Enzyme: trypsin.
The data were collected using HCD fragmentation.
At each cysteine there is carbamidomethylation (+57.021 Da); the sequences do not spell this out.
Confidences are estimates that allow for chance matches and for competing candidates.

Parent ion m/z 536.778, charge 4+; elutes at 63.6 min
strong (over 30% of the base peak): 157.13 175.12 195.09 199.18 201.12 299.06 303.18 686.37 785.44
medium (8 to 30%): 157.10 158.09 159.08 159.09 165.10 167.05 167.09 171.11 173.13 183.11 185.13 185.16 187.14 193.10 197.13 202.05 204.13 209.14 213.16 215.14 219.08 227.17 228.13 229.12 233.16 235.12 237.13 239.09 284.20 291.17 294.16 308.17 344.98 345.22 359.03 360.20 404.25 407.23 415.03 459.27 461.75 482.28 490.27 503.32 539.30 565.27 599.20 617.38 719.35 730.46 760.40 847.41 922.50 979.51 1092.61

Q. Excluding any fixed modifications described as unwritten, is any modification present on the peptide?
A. Yes, it is modified: oxidation on M2.

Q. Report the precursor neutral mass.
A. Result 2143.083 Da; calc: (m/z − 1.00728) × 4.

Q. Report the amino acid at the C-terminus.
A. Arginine, written R.

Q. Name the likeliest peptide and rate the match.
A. AM[Oxidation]GYCLGVALLGHVFGHGIR [very high]

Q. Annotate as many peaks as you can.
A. 175.12 [y1]; 686.37 [y6]; 785.44 [y7]; 979.51 [y9]; 228.13 [internal GVA]; 308.17 [y8+++]; 482.28 [y4]; 539.30 [y5]; 461.75 [y8++]; 284.20 [internal VAL]; 158.09 [y1-NH3]; 219.08 [b2]; 345.22 [y3]; 459.27 [y13+++]; 294.16 [internal GHV]; 599.20 [b5]; 490.27 [y9++]; 1092.61 [y10]; 922.50 [y8]

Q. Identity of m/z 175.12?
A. m/z 175.12 is identified as y1, representing the last residue (R), charge 1+.

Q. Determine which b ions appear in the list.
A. b2 and b5.

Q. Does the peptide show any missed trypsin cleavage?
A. No, none.

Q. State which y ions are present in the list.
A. y1, y3, y4, y5, y6, y7, y8, y9, y10 and y13.